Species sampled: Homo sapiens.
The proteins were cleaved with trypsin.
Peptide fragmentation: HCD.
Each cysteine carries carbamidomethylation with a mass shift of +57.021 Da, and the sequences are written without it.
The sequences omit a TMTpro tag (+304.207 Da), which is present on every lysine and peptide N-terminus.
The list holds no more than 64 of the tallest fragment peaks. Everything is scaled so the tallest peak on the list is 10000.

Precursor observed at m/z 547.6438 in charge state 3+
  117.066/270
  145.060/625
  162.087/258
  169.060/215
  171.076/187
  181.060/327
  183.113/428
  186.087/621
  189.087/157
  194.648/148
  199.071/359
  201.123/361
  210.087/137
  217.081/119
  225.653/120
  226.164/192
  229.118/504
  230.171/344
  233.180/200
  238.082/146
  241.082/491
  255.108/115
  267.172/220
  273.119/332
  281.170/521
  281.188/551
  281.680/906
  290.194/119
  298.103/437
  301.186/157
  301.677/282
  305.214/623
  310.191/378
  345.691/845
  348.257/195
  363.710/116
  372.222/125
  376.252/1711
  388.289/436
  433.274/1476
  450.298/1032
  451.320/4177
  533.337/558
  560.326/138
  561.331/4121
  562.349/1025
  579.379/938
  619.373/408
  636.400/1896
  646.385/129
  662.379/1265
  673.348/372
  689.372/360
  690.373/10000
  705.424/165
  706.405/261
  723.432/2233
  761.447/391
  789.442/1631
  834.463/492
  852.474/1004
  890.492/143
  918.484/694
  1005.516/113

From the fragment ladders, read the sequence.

Neutral mass 1639.910 Da (precursor m/z 547.6438, 3+).

y series read C-terminus first; origin at water plus a proton (19.018):
y1 451.320: +432.302 = K(+304.21)
y2 579.379: +128.059 = Q
y3 636.400: +57.021 = G
y4 723.432: +87.032 = S
y5 852.474: +129.042 = E
Step from the final y ion to the whole peptide (MH+): 788.44 = residues left unassigned

b ions read from the N-terminal end; the starting point is a proton (1.007):
b1 376.252: +375.245 = A with the terminal +304.21
b2 433.274: +57.022 = G
b3 561.331: +128.057 = Q
b4 690.373: +129.042 = E
b5 789.442: +99.069 = V
b6 918.484: +129.042 = E
b7 1005.516: +87.032 = S
Last b -> MH+ - H2O (whole peptide): 617.39 = residues left unassigned

Peptide: AGQEVESGQK | calculated mass: 1639.903 Da.

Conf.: 0.99
Fragment ions:
117.07 internal SG-CO
145.06 internal SG
186.09 internal GQ
189.09 internal ES-CO
199.07 internal ES-H2O
201.12 internal EV-CO
217.08 internal ES
226.16 y(1)^2
229.12 internal EV
255.11 internal SGQ-H2O
273.12 internal SGQ
281.68 y(2)-NH3^2
290.19 y(2)^2
305.21 tag ion
310.19 y(3)-NH3^2
348.26 a(1)
376.25 b(1)
433.27 b(2)
451.32 y(1)
533.34 a(3)
561.33 b(3)
562.35 y(2)-NH3
579.38 y(2)
619.37 y(3)-NH3
636.40 y(3)
662.38 a(4)
673.35 b(4)-NH3
690.37 b(4)
705.42 y(4)-H2O
706.41 y(4)-NH3
723.43 y(4)
761.45 a(5)
789.44 b(5)
834.46 y(5)-H2O
852.47 y(5)
890.49 a(6)
918.48 b(6)
1005.52 b(7)